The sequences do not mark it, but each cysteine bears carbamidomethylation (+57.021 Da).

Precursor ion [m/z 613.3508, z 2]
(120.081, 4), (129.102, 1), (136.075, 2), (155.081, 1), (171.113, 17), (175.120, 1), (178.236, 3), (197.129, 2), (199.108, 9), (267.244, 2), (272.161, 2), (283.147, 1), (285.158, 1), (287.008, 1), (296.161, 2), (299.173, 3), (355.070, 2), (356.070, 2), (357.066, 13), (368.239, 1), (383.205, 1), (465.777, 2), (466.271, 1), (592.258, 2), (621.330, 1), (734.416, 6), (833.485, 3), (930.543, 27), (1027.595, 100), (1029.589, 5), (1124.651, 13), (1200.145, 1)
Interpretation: TPPPVLVFAER, firm, 99%
Mods: none; Elemental formula: C58H92N14O15; Calculated mass: 1224.6867 Da; Mass error: +0.3 ppm; Intensity explained: 80%; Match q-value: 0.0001; Precursor neutral mass: 1224.687 Da; Stretches of unproven order: V7-E10
Marked peaks: imm(F) = 120.08, a(2) = 171.11, y(1) = 175.12, int(PV) = 197.13, b(2) = 199.11, b(3) = 296.16, y(8)^2 = 465.78, y(5) = 621.33, y(6) = 734.42, y(7) = 833.49, y(8) = 930.54, y(9) = 1027.60, y(10) = 1124.65

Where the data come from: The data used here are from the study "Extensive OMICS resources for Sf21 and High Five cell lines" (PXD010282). Species in the dataset: Spodoptera frugiperda and Trichoplusia ni. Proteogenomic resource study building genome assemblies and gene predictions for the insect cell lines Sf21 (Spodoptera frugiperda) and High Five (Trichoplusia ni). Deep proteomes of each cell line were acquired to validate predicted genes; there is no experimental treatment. Recorded for this sample: strain: High Five; material: cells; extract: tryptic peptides, high pH reversed-phase prefractionated; method: MaxQuant Andromeda peak list, HCD FTMS. The sample was digested using trypsin. Charge deconvolution was applied to those fragments whose charge was readable.